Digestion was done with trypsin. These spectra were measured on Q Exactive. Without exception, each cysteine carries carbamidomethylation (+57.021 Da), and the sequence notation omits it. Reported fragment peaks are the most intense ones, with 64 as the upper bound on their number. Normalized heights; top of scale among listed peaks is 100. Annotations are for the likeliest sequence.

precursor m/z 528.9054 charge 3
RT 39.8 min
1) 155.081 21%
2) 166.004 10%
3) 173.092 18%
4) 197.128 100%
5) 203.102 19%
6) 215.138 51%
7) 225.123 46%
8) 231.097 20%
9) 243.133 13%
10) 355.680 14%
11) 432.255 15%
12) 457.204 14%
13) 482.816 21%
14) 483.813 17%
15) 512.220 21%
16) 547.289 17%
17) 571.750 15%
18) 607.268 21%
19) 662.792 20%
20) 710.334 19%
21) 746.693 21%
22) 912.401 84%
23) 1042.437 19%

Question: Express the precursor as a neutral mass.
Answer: 1583.694 Da = 3 × (m/z − 1.00728).

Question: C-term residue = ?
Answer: K, that is, lysine.

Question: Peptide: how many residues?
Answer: 13 residues long.

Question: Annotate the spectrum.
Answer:
y3 +REK: 432.26
y5(2+) +YD: 355.68
y7 +SD: 912.40
y9(2+) +TE: 571.75
y10(2+) +A: 607.27
b2 +EL: 243.13
y8-H2O(2+): 512.22
b2-H2O: 225.12
a2: 215.14
internal AT-H2O: 155.08
internal AT: 173.09
internal TE-CO: 203.10
internal TE: 231.10

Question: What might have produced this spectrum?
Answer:
  ELEATESDYDREK | 0.99

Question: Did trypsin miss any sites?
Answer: 1 missed: after R11.